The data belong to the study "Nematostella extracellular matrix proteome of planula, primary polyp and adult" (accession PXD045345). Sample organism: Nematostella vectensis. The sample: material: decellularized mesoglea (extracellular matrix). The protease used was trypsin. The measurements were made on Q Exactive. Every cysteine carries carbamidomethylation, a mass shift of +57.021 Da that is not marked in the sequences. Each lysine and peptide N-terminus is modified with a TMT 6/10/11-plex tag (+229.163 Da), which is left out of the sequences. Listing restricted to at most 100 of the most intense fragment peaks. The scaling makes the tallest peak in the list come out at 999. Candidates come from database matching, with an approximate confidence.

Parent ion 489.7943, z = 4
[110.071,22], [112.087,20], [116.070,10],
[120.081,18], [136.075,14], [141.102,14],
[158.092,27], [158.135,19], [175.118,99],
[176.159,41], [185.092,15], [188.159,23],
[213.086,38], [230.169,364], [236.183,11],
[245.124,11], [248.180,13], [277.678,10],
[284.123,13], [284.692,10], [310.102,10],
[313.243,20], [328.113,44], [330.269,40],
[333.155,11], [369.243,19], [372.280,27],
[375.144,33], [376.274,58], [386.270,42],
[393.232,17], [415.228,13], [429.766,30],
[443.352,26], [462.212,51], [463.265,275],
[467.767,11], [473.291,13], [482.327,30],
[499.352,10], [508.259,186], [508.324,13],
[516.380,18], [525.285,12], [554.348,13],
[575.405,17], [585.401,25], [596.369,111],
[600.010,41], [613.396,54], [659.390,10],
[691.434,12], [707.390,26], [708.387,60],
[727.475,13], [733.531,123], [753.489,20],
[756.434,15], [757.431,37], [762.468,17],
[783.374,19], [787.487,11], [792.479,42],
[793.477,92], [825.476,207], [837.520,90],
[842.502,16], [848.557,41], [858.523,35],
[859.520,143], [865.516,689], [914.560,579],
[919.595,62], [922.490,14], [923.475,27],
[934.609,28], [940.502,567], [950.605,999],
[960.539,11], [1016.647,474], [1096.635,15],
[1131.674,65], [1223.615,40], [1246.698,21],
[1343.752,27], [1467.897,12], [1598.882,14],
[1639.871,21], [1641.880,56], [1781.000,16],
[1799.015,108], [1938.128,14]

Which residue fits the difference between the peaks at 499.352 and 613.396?
Observed difference: 114.044. Matching residue: asparagine (N). Residue mass: 114.043.

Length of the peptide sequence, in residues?
11 residues long.

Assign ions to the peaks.
376.274 [y1] | 733.531 [y2] | 848.557 [y3] | 919.595 [y4] | 1016.647 [y5] | 1131.674 [y6] | 1246.698 [y7] | 1343.752 [y8] | 386.270 [b1] | 499.352 [b2] | 613.396 [b3] | 825.476 [b5] | 940.502 [b6] | 1223.615 [b9] | 482.327 [b2-NH3] | 596.369 [b3-NH3] | 922.490 [b6-H2O] | 923.475 [b6-NH3] | 585.401 [a3] | 284.123 [internal DPA] | 328.113 [internal PDD] | 112.087 [immonium R-NH3] | 230.169 [whole tag]

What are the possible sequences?
RLNPDDPADKK
Est. probability: 99%